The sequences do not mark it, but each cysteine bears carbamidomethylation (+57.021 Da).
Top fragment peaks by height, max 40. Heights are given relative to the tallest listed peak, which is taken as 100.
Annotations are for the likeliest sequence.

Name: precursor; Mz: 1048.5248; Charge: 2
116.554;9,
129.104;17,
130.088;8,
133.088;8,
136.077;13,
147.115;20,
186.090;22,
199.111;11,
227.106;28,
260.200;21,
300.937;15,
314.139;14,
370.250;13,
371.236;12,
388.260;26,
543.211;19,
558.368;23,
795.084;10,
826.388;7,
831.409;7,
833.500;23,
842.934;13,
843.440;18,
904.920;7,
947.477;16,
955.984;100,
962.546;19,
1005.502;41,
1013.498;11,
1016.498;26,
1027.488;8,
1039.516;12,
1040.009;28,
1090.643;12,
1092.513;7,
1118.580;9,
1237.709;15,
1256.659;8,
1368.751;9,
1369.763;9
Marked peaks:
y1 +K	147.115
y2 +I	260.200
y3 +Q	388.260
y5 +GI	558.368
y7 +FQ	833.500
y8 +E	962.546
y9 +K	1090.643
y10 +F	1237.709
y11 +M	1368.751
y14^2+ +SND	842.934
y16^2+ +PE	955.984
b2 +AN	186.090
y1-H2O	129.104
y1-NH3	130.088
y3-H2O	370.250
y3-NH3	371.236
y16-NH3^2+	947.477
prec-H2O^2+	1039.516
prec-NH3^2+	1040.009
internal-PE-CO	199.111
internal-PE	227.106
internal-PES	314.139
internal-PESND	543.211
y14^2+ 13C	843.440
y11 13C	1369.763
Candidate sequences:
  ANPESNDMFKEFQGIQIK (confidence 99%)
Molecular formula: C92H142N24O30S | Monoisotopic mass: 2095.0044 Da | Error: +14.6 ppm | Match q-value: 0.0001 | Source protein: UPF0342 protein RAK27_15575 (RAK27_15575, A0AAW9JTA1) | Precursor neutral mass: 2095.035 Da | Order not fixed by the main ion series: A1-N2, P3-E4, S5-D7, F12-Q13, G14-I15

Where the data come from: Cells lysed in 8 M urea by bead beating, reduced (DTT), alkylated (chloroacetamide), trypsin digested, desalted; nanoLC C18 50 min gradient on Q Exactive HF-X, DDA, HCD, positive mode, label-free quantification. Sample details: material: bacterial cells; medium: meat simulation medium; time: exponential growth phase. Digestion enzyme: trypsin. Run on Q Exactive HF-X, fragmented with HCD.